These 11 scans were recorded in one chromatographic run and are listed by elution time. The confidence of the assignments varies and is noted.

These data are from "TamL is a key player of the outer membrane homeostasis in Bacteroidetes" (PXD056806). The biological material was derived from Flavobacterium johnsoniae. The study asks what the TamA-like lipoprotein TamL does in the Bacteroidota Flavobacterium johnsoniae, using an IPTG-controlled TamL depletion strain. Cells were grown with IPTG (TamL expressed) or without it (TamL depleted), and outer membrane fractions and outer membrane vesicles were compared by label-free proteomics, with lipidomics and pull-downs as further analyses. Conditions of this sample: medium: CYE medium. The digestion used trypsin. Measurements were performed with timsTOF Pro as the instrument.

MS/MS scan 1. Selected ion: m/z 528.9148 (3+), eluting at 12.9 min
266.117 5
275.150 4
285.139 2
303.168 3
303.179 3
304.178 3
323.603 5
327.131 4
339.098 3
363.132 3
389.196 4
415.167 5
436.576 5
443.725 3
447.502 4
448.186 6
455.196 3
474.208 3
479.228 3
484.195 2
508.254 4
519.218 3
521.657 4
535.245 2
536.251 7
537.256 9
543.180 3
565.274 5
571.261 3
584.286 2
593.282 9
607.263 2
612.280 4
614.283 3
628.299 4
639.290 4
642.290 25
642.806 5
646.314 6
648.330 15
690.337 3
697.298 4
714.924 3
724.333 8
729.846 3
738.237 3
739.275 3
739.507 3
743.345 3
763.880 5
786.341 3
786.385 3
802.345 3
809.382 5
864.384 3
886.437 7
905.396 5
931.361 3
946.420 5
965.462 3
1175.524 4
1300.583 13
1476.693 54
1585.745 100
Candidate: HFN(deam)GNQTHIGTSDR, likely
What each peak is: y12-NH3^2+ = 642.29, y6 = 648.33, y12 = 1300.58, y11^2+ = 593.28, y13^2+ = 724.33, y8 = 886.44, b12-H2O^2+ = 639.29, b13-NH3^2+ = 697.30, y8^2+ = 443.73, y5 = 535.25

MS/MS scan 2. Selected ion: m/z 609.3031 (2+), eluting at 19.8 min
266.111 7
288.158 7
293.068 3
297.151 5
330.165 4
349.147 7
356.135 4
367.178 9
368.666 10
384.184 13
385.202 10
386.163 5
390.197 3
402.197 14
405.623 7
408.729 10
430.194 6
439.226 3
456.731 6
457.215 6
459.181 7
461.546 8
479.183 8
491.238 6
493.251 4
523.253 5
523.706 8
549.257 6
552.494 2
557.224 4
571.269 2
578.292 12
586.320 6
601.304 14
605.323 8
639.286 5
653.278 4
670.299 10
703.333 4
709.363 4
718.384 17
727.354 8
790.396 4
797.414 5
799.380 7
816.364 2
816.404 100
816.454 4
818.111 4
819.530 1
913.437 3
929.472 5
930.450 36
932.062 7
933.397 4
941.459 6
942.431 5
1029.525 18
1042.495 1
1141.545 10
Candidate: STVNPN(deam)LTNEK, very likely
Monoisotopic mass: 1216.5935 Da
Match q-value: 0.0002
What each peak is: y7 = 816.40, y8 = 930.45, y9 = 1029.53, b4 = 402.20, b4-H2O = 384.18, PN(deam)LTNE internal = 670.30, b7 = 727.35, b3 = 288.16, y7-NH3 = 799.38, y4 = 491.24, y8-NH3^2+ = 457.22, y8-H2O^2+ = 456.73, y5-H2O = 586.32, N(deam)LT internal = 330.17, b7-H2O = 709.36, y3 = 390.20, y8-NH3 = 913.44

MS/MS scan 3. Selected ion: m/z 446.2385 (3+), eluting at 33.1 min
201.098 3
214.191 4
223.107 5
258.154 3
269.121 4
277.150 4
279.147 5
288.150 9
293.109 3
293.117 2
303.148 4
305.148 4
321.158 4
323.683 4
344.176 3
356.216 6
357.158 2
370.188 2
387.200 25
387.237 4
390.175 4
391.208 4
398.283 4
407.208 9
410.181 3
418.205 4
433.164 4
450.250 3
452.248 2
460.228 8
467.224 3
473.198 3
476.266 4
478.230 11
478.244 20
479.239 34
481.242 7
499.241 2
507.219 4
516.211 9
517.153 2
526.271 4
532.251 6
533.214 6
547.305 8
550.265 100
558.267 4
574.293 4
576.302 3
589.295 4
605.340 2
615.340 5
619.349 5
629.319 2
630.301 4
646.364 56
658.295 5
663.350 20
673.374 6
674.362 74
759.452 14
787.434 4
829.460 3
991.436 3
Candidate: SYRAPVIYET(-h2o)R, likely or SYRAPVIYE(-h2o)TR, long shot
What each peak is for the leading candidate: y4 = 550.27, b6 = 674.36, y3 = 387.20, b4 = 478.24, y5 = 663.35, a7 = 759.45, b3 = 407.21, b5^2+ = 288.15, b4-H2O = 460.23, y4-H2O = 532.25, b5-H2O^2+ = 279.15, a2 = 223.11, b3-NH3 = 390.18, b5-NH3 = 558.27, b7 = 787.43, YRA internal = 391.21, y2 = 258.15, a4 = 450.25

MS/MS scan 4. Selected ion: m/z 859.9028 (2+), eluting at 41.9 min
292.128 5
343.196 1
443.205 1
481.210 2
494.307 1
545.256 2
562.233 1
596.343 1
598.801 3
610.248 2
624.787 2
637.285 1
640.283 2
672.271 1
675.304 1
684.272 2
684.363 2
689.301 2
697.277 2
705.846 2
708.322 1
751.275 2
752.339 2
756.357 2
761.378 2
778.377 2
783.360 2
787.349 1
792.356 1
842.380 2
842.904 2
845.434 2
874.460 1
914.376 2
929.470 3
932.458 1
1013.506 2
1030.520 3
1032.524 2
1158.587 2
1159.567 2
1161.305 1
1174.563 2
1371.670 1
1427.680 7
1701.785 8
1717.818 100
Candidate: YQGPNQ(deam)TGTYNLAYK, likely or YQGPN(deam)QTGTYNLAYK, long shot
What each peak is for the leading candidate: y13 = 1427.68, b2 = 292.13, y8 = 929.47, y9 = 1030.52, y10 = 1159.57, b6 = 689.30, y14^2+ = 778.38, y9-NH3 = 1013.51, b6-NH3 = 672.27, y4 = 494.31

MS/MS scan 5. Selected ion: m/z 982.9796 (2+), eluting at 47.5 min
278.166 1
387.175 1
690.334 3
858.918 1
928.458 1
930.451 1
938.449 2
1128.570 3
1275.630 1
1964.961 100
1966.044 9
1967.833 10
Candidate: TKETTEFTVN(-nh3)GQDALATR, long shot or TKETTEFTVNGQ(-nh3)DALATR, long shot
What each peak is for the leading candidate: precursor = 1964.96, y11 = 1128.57, b6 = 690.33, b8 = 938.45, y9 = 928.46, y12 = 1275.63

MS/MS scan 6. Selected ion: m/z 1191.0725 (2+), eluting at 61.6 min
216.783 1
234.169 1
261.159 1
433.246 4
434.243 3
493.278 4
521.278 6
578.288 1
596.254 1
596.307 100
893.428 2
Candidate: none found

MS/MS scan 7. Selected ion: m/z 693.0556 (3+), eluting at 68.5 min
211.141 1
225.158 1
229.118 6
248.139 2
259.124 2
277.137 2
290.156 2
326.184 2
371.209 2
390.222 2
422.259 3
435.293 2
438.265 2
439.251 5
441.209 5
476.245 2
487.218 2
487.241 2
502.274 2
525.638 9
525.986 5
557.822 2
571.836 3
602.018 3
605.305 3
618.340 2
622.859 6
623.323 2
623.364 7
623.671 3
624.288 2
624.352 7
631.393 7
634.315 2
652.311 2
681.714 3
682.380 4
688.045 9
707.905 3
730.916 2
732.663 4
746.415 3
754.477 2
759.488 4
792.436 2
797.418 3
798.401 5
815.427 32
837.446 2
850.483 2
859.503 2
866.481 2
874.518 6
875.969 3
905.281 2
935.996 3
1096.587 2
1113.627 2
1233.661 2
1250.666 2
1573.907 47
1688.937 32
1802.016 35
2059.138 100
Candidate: QFIDPLLHGIKPIENNTK, very likely
Monoisotopic mass: 2076.1368 Da
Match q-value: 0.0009
What each peak is: y14 = 1573.91, y16 = 1802.02, y15 = 1688.94, y7 = 815.43, b11-H2O^2+ isotope = 623.36, PLLHGI internal = 631.39, b11-H2O^2+ = 622.86, ID internal = 229.12, y7-NH3 = 798.40, y7-H2O = 797.42, y10 = 1113.63, y4 = 476.25, a2 = 248.14, b3-H2O = 371.21, b4-NH3 = 487.22, b9-H2O^2+ = 502.27, y11-NH3 = 1233.66

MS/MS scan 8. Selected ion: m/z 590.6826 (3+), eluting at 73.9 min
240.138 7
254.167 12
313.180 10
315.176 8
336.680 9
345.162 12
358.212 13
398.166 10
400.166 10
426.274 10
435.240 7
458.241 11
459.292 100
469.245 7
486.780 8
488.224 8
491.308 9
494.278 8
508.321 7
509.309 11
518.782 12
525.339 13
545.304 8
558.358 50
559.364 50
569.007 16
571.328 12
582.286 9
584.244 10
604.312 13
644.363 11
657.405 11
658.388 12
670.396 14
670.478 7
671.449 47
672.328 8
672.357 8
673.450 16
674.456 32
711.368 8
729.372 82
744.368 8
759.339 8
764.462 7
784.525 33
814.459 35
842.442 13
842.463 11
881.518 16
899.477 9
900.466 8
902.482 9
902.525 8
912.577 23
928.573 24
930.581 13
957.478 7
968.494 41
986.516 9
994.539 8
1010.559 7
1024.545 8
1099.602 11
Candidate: KQLAC(cam)AGIGSLLVGAALK, very likely
Monoisotopic mass: 1769.0233 Da
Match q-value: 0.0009
What each peak is: y5 = 459.29, b7 = 729.37, y6 = 558.36, y7 = 671.45, b10-H2O = 968.49, a8 = 814.46, y8 = 784.53, y10 = 928.57, LAC(cam) internal = 345.16, b8 = 842.46, b11 = 1099.60, b6^2+ = 336.68, b10 = 986.52, b9 = 899.48, b6 = 672.36, b7-H2O = 711.37, b2-NH3 = 240.14

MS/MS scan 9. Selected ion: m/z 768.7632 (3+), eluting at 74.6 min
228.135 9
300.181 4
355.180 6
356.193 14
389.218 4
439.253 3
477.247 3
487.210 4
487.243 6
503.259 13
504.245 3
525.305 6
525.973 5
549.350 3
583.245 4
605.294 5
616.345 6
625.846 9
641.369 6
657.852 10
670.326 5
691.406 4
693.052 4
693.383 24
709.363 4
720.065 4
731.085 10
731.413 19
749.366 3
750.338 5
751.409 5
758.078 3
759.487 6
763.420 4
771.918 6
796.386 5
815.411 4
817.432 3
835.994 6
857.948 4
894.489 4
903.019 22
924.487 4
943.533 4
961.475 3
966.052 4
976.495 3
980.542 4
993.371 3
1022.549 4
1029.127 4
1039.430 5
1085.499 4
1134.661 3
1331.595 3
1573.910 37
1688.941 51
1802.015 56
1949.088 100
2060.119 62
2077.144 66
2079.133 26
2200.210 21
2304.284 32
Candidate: NLQFIDPLLHGIKPIENNTK, very likely
Monoisotopic mass: 2303.2638 Da
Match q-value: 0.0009
What each peak is: y17 = 1949.09, y18 = 2077.14, y18-NH3 = 2060.12, y16 = 1802.02, y15 = 1688.94, y14 = 1573.91, precursor = 2304.28, b3 = 356.19, b4 = 503.26, y11^2+ = 625.85, b2 = 228.14, b5 = 616.35, y5 = 605.29, y18^3+ = 693.05, y8 = 943.53, y17-H2O^2+ = 966.05, b8-NH3 = 924.49, LQF internal = 389.22, IDPL internal = 439.25, QFID internal = 504.25

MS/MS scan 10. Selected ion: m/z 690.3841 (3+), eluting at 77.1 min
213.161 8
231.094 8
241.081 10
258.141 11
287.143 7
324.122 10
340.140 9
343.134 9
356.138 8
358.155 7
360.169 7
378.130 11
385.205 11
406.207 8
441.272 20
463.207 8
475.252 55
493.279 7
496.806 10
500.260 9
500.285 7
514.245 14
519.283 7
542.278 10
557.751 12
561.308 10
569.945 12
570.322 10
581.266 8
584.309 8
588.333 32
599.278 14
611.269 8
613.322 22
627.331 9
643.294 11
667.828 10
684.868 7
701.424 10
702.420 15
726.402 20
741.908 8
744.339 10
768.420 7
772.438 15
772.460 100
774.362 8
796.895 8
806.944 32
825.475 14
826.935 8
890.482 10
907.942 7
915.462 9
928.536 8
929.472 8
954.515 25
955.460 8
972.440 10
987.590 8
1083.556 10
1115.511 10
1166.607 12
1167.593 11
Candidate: VIVEPTSVEETIAILN(deam)NVK, toss-up or VIVEPTSVEETIAILNN(deam)VK, long shot
What each peak is for the leading candidate: y7 = 772.46, y4 = 475.25, y5 = 588.33, b9 = 954.52, b7 = 726.40, b4 = 441.27, b8 = 825.48, b11-H2O = 1166.61, PTSVEE internal = 643.29, y6 = 701.42, b10 = 1083.56, b2 = 213.16

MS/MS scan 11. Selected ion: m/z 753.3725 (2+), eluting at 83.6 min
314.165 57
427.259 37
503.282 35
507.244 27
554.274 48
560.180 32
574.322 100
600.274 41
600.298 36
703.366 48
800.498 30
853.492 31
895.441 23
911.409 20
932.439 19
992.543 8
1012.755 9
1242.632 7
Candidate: ALELFELIDENEA, likely
What each peak is: b5 = 574.32, b3 = 314.17, b6 = 703.37, b4 = 427.26, y5-NH3 = 560.18, y8 = 932.44